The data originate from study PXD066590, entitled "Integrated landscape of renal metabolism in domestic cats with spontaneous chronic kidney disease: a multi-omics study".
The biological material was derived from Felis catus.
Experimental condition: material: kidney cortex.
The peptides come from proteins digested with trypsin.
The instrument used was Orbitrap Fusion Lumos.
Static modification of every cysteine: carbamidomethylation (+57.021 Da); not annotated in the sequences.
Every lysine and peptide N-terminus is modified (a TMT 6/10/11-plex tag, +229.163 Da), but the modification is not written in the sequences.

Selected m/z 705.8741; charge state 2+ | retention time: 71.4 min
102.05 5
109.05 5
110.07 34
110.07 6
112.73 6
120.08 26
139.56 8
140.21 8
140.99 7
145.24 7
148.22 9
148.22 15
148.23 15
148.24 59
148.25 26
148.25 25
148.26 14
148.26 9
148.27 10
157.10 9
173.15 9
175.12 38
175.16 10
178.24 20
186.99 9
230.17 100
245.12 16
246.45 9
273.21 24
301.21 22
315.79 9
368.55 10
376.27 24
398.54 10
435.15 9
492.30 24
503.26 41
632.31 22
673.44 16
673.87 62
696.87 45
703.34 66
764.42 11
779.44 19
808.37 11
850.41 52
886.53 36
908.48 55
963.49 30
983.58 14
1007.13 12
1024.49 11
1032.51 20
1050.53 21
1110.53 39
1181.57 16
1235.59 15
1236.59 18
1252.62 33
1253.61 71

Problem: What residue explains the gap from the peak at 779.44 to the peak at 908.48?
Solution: The spacing comes out at 129.04. That corresponds to glutamate (E), residue mass 129.04.

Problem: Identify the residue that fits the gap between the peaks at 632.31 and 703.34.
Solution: The match is alanine (A): gap 71.03, residue mass 71.04.

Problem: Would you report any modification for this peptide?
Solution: No, none.

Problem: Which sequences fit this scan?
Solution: ASDEAFLSVSR [99%]

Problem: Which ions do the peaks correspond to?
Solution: imm. E (102.05) | imm. F (120.08) | y1 (175.12) | whole tag (230.17) | y2-17 (245.12) | a1 (273.21) | b1 (301.21) | b3 (503.26) | b4 (632.31) | prec-18(2+) (696.87) | b5 (703.34) | y7 (779.44) | b6 (850.41) | y8 (908.48) | b7 (963.49) | b8-18 (1032.51) | b8 (1050.53) | y10 (1110.53)

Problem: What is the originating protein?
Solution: AB hydrolase-1 domain-containing protein (EPHX2, A0ABI7ZL20), residues 410 to 420.